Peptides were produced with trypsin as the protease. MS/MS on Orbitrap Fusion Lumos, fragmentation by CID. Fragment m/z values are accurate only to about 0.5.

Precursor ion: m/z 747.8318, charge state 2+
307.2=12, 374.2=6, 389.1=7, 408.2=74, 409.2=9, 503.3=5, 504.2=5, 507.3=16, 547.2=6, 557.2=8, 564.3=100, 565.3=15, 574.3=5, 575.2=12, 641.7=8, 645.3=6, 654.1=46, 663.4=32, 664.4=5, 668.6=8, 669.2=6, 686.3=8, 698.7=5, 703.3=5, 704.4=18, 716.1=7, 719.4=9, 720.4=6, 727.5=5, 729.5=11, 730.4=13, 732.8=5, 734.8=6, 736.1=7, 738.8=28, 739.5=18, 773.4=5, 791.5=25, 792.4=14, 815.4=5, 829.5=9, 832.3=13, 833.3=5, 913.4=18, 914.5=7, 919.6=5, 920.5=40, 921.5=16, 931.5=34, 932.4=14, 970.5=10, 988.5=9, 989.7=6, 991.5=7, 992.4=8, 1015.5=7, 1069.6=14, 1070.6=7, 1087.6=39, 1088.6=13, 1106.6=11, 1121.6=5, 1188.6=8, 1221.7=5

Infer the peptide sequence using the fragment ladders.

For the precursor at m/z 747.8318 in charge state 2+, the neutral mass is 1493.649 Da.

The y ions, taken from the C-terminus, build up from water plus a proton (19.018):
y2 307.2: +288.2 = a gap that could be C(+57.02) + K/Q
y3 408.2: +101.0 = T
y4 507.3: +99.1 = V
y5 564.3: +57.0 = G
y6 663.4: +99.1 = V
y7 791.5: +128.1 = K/Q
y8 920.5: +129.0 = E
y9 1106.6: +186.1 = W
y10 1221.7: +115.1 = D
Spacing between the final y ion and MH+: 273.0 = a gap that could be C(+57.02) + L/I, or S + W

b series, N-terminal end first, starting from the mass of a proton (1.007):
b(n) 389.1: +388.1 = unidentified residues
b(n) 575.2: +186.1 = W
b(n) 832.3: +257.1 = a gap that could be A + W, or C(+57.02) + P, or E + K/Q, or R + T
b(n) 931.5: +99.2 = V
b(n) 988.5: +57.0 = G
b(n) 1087.6: +99.1 = V
b(n) 1188.6: +101.0 = T
Delta (MH+ - H2O - last b): 288.0 = a gap that could be C(+57.02) + K/Q

Partial sequence: {273.0}DWE(K/Q)VGVT{288.2}.

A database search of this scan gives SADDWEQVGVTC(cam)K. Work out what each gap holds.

SAD weighs 273.096, for the gap of 273.0.
C(cam)K weighs 288.126, for the gap of 288.2.
Its calculated mass is 1493.646 Da, and the precursor gives 1493.649.

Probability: 99%
Assigned peaks: {"307.2": "y2", "389.1": "b4", "408.2": "y3", "409.2": "y3 M+1", "507.3": "y4", "557.2": "b5-H2O", "564.3": "y5", "565.3": "y5 M+1", "575.2": "b5", "663.4": "y6", "664.4": "y6 M+1", "686.3": "b6-H2O", "704.4": "b6 or y12++", "738.8": "parent-H2O++", "773.4": "y7-H2O", "791.5": "y7", "792.4": "y7 M+1", "815.4": "b7-NH3", "832.3": "b7", "833.3": "b7 M+1", "913.4": "b8-H2O", "920.5": "y8", "921.5": "y8 M+1", "931.5": "b8", "932.4": "b8 M+1", "970.5": "b9-H2O", "988.5": "b9", "1087.6": "b10", "1106.6": "y9", "1188.6": "b11", "1221.7": "y10"}